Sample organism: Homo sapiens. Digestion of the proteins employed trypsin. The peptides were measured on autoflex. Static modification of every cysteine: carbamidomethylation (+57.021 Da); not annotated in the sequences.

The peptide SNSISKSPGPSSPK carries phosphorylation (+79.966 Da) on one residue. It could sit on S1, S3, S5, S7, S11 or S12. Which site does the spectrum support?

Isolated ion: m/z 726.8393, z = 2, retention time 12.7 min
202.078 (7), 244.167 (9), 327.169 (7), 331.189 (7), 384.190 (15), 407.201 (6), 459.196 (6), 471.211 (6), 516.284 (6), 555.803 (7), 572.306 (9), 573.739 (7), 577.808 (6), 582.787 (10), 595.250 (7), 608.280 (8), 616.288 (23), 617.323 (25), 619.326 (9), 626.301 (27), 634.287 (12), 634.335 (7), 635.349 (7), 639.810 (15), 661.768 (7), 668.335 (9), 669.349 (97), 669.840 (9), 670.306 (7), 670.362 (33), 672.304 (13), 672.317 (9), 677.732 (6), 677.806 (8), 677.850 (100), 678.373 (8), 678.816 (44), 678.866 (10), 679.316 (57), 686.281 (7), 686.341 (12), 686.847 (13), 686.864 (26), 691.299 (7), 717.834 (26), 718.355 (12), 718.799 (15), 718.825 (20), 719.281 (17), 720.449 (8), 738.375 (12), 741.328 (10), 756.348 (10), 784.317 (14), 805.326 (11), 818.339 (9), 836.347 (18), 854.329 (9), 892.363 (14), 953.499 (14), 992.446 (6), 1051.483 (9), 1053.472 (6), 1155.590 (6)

It is S7, and not S5, that fits b6 at 617.323 and y8 at 836.347. Localization to S7 is in line with y11(2+) at 582.787, b6 at 617.323 and y8 at 836.347; localization to S3 is not. Localization to S7 is in line with y6 at 572.306, y7 at 669.349 and b7 at 784.317; localization to S11 is not. The residue carrying it is S7: SNSISKS[+79.9663]PGPSSPK.

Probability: 0.99
Fragment annotation: {"precursor-H3PO4(2+)": 677.850, "y7": 669.349, "y12(2+)": 626.301, "precursor-H2O(2+)": 717.834, "b6": 617.323, "y8": 836.347, "b4-H2O": 384.190, "b7": 784.317, "y10-H3PO4": 953.499, "y8-H3PO4": 738.375, "b7-H3PO4": 686.341, "y11(2+)": 582.787, "y8-H2O": 818.339, "y6": 572.306, "y10": 1051.483, "y2": 244.167, "y13-H3PO4(2+)": 634.335, "b2": 202.078, "b5-H2O": 471.211}